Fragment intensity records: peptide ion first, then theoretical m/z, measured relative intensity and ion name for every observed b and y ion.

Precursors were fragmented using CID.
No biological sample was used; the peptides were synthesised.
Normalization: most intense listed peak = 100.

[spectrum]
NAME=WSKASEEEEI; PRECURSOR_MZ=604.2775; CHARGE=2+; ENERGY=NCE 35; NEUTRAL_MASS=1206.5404
261.145,5 <y2>
274.119,3 <b2>
345.166,1 <b6 2+>
390.187,3 <y3>
402.214,6 <b3>
409.688,2 <b7 2+>
473.251,8 <b4>
474.209,6 <b8 2+>
511.238,4 <y9 2+>
519.230,5 <y4>
538.730,100 <b9 2+>
560.283,9 <b5>
648.272,3 <y5>
689.325,9 <b6>
735.304,3 <y6>
806.341,6 <y7>
818.368,12 <b7>
934.436,10 <y8>
947.411,26 <b8>
1021.468,4 <y9>
1076.453,23 <b9>

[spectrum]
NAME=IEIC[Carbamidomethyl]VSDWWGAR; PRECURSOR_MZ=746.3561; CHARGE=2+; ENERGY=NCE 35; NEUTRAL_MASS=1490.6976
243.134,13 <b2>
246.156,4 <y2>
303.178,17 <y3>
356.218,9 <b3>
395.685,1 <y6 2+>
439.201,1 <y7 2+>
488.735,2 <y8 2+>
489.257,27 <y4>
516.249,7 <b4>
568.751,5 <y9 2+>
615.317,27 <b5>
625.293,74 <y10 2+>
675.336,21 <y5>
689.814,4 <y11 2+>
702.349,7 <b6>
790.363,23 <y6>
817.376,10 <b7>
877.395,100 <y7>
976.464,39 <y8>
1003.455,12 <b8>
1136.494,45 <y9>
1189.535,16 <b9>
1246.556,4 <b10>
1249.578,27 <y10>
1317.593,7 <b11>
1378.621,1 <y11>

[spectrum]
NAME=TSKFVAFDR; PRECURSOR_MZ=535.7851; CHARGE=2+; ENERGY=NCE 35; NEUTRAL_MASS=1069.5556
175.119,7 <y1>
189.087,1 <b2>
254.629,1 <y4 2+>
282.163,1 <b5 2+>
290.146,2 <y2>
304.164,1 <y5 2+>
317.182,9 <b3>
377.698,1 <y6 2+>
391.216,1 <b7 2+>
437.214,14 <y3>
441.745,70 <y7 2+>
448.729,1 <b8 2+>
464.250,26 <b4>
485.261,16 <y8 2+>
508.251,70 <y4>
563.319,14 <b5>
607.320,69 <y5>
634.356,7 <b6>
754.388,100 <y6>
781.424,2 <b7>
882.483,9 <y7>
896.451,9 <b8>
969.515,1 <y8>

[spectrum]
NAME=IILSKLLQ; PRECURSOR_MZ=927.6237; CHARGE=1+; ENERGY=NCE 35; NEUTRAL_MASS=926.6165
340.259,3 <b3>
373.245,1 <y3>
427.292,4 <b4>
501.340,3 <y4>
555.386,22 <b5>
588.372,8 <y5>
668.471,50 <b6>
701.456,9 <y6>
781.555,100 <b7>
814.540,1 <y7>

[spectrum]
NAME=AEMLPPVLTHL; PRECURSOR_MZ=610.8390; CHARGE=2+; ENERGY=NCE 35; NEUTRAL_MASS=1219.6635
201.087,6 <b2>
269.161,1 <y2>
332.127,27 <b3>
370.208,1 <y3>
388.737,9 <y7 2+>
445.212,40 <b4>
445.279,40 <y8 2+>
483.293,6 <y4>
510.799,11 <y9 2+>
542.264,3 <b5>
545.292,16 <b10 2+>
575.320,2 <y10 2+>
582.361,81 <y5>
639.317,1 <b6>
679.414,2 <y6>
738.385,6 <b7>
776.466,100 <y7>
851.470,1 <b8>
889.551,7 <y8>
952.517,1 <b9>
1020.591,7 <y9>
1089.576,2 <b10>

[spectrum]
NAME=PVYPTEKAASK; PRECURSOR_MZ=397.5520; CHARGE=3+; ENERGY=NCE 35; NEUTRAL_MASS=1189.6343
147.113,1 <y1>
153.095,1 <y3 2+>
188.613,1 <y4 2+>
197.128,12 <b2>
234.145,2 <y2>
252.661,3 <y5 2+>
305.182,2 <y3>
317.182,1 <y6 2+>
360.192,6 <b3>
367.706,2 <y7 2+>
376.219,11 <y4>
408.219,2 <b7 2+>
416.232,17 <y8 2+>
443.737,1 <b8 2+>
457.245,1 <b4>
479.256,1 <b9 2+>
497.764,100 <y9 2+>
504.314,4 <y5>
522.772,3 <b10 2+>
547.298,12 <y10 2+>
558.292,1 <b5>
633.357,3 <y6>
687.335,3 <b6>
734.404,2 <y7>
815.430,1 <b7>
831.457,5 <y8>
886.467,1 <b8>
957.504,1 <b9>

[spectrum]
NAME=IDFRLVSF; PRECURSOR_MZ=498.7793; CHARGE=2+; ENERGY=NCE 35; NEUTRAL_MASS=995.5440
166.086,19 <y1>
229.118,9 <b2>
253.118,63 <y2>
266.648,1 <b4 2+>
311.190,1 <y5 2+>
323.190,1 <b5 2+>
352.187,3 <y3>
372.724,3 <b6 2+>
376.187,1 <b3>
384.724,1 <y6 2+>
416.240,7 <b7 2+>
442.237,1 <y7 2+>
465.271,2 <y4>
532.288,4 <b4>
621.372,4 <y5>
645.372,7 <b5>
744.440,100 <b6>
768.440,26 <y6>
831.472,28 <b7>
883.467,8 <y7>